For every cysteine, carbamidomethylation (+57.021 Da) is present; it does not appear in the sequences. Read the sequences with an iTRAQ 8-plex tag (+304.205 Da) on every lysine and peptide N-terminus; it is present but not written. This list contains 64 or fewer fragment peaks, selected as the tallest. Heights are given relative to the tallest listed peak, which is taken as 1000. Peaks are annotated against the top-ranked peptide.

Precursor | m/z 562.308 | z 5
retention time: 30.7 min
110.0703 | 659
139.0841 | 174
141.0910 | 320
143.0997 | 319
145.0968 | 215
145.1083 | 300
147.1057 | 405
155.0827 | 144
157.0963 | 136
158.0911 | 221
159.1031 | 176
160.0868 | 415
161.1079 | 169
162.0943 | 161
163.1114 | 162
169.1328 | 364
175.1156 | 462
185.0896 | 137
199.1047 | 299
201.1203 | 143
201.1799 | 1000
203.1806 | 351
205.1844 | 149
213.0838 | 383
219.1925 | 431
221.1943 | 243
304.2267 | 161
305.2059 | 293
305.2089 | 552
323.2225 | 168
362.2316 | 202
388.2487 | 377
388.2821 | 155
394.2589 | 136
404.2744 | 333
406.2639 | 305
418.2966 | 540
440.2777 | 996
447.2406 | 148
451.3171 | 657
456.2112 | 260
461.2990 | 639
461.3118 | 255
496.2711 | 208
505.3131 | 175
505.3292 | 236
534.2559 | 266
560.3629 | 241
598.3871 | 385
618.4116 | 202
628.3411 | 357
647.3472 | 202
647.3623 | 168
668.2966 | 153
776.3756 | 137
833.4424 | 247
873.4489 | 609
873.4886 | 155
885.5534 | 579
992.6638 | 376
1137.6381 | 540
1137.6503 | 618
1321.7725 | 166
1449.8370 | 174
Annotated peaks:
175.1156 → y1+
160.0868 → y3++
534.2559 → y6+
647.3472 → y7+
776.3756 → y8+
873.4489 → y9+
404.2744 → b1+
461.2990 → b2+
560.3629 → b3+
992.6638 → b4+
1137.6381 → b16++
158.0911 → y1-NH3+
305.2089 → intact tag
Best match: VGVKPVGSDPDFQPELSGAGSR
Match probability: 0.90
Mods: only the fixed ones
Monoisotopic mass: 2806.5075 Da
Source protein: Thioredoxin-like protein 1 (Txnl1, Q8CDN6)
Location: 2-23
Taxon: Mus musculus
Order not fixed by the main ion series: P5-Q13, S17-A19, G20-S21

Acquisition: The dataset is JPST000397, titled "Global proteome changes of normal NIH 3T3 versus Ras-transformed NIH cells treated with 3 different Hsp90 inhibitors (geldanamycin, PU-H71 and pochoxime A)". Organism(s): Mus musculus. Enzyme: trypsin. The spectra were recorded on TripleTOF 5600.